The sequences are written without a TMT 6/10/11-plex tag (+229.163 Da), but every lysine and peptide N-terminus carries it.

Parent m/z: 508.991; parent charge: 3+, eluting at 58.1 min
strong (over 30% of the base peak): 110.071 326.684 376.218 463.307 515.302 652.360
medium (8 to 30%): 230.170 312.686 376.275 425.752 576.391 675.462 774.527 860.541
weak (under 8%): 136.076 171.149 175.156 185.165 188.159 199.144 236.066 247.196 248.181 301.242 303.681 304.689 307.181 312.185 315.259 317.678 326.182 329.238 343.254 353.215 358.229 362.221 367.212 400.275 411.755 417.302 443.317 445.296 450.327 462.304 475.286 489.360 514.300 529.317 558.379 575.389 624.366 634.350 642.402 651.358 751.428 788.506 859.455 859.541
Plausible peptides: {"VADHVVVISK": "99%"}
Mods: only the fixed ones | Molecular formula: C64[13C]8H123N15[15N]2O18 | Explained intensity: 83% | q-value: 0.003 | Order not fixed by the main ion series: none
Peak labels:
y_1: 376.275
y_2: 463.307
y_3: 576.391
y_4: 675.462
y_5: 774.527
b_1: 329.238
b_2: 400.275
b_3: 515.302
b_4: 652.360
b_4++: 326.684
b_5: 751.428
b_5++: 376.218
b_6++: 425.752
b_7++: 475.286
y_2-H2O: 445.296
y_3-H2O: 558.379
b_4-H2O: 634.350
b_4-H2O++: 317.678
b_5-H2O++: 367.212
a_1: 301.242
a_4: 624.366
int(VV-CO): 171.149
int(VV): 199.144
imm H: 110.071
tag ion: 230.170

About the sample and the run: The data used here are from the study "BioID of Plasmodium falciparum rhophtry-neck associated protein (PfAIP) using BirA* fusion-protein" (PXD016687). Material from Plasmodium falciparum was analysed. Conditions of this sample: material: schizont-infected erythrocytes; genotype: PfAIP-2xFKBP-GFP with mCherry-FRB-BirA* ligase; extract: streptavidin enrichment of biotinylated proteins; method: TMT labelling, nanoLC-MS/MS Q Exactive Plus, positive DDA; mixed samples: rapalog-treated and untreated. Proteolytic enzyme: trypsin.